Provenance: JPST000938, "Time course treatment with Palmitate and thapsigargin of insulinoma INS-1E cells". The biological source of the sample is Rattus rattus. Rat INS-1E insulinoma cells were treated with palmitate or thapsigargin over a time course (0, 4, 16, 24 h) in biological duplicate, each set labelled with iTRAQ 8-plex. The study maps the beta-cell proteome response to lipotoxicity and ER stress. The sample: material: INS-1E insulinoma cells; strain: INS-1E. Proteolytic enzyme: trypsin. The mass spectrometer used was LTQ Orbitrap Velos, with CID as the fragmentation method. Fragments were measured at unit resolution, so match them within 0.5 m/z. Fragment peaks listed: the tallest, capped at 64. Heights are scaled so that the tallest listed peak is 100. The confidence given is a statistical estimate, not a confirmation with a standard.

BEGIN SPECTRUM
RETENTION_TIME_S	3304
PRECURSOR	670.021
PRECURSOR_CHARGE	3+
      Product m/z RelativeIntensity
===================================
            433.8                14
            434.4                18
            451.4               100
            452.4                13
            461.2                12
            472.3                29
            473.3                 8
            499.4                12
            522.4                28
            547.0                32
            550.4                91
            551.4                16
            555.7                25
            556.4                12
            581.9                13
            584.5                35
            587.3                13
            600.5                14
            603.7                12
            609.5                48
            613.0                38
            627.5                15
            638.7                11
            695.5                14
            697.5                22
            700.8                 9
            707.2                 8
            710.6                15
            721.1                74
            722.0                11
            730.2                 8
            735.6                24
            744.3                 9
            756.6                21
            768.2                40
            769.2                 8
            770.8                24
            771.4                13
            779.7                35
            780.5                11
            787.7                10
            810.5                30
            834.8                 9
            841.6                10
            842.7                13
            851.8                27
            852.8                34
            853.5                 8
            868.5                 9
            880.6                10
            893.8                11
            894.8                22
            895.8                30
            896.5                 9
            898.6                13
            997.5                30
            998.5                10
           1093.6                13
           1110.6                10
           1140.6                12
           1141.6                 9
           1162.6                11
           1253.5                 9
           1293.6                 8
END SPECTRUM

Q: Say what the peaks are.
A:
y1 451.4
y2 550.4
y3 697.5
y5 841.6
y6 898.6
y8 1140.6
y11²⁺ 744.3
b5 868.5
b6 997.5
b6²⁺ 499.4
b7 1110.6
b7²⁺ 555.7
b8²⁺ 584.5
b9²⁺ 613.0
b11²⁺ 730.2
b12²⁺ 779.7
b7-H2O²⁺ 547.0
b10-H2O 1293.6
b11-H2O²⁺ 721.1
y1 M+1 452.4
y2 M+1 551.4
b6 M+1 998.5
y8 M+1 1141.6

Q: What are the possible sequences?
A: [iTRAQ8plex]-SEM[Oxidation]EAELGGSFVK[iTRAQ8plex], 0.99

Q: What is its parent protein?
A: NAD(P)H pyrophosphatase NUDT13, mitochondrial (Nudt13, B2GV51, Rattus norvegicus), residues 125 to 137.

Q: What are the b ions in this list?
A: b5, b6, b7, b8, b9, b11 and b12.

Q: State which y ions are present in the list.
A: y1, y2, y3, y5, y6, y8 and y11.